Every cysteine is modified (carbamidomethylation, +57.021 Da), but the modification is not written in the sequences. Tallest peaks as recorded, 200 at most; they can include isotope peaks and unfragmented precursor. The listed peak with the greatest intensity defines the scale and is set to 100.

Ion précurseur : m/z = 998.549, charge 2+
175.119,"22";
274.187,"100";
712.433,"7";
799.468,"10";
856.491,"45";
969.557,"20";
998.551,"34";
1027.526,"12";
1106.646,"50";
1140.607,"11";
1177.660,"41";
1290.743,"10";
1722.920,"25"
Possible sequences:
#1 AYKEDVLAHIGSPLIDVR, high
PTMs: none
Molecular formula: C90H146N24O27
Calculated monoisotopic mass: 1995.0789 Da
Intensity explained: 100%
Backbone bonds with an ion: 9 of 17
Protein: Sulfurtransferase (NMQ05_08525, A0ACD4BAV4)
Precursor neutral mass: 1995.083 Da
Order taken from the database: A1-V6, P13-D16
What each peak is: 175.119 y1, 274.187 y2, 712.433 y6, 799.468 y7, 856.491 y8, 969.557 y9, 998.551 prec^2, 1027.526 b9, 1106.646 y10, 1140.607 b10, 1177.660 y11, 1290.743 y12, 1722.920 b16

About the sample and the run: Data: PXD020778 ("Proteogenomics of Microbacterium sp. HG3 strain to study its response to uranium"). Taxon: Microbacterium sp. Sample conditions: strain: HG3. Protein digestion was performed with trypsin. The instrument in this experiment was Q Exactive HF.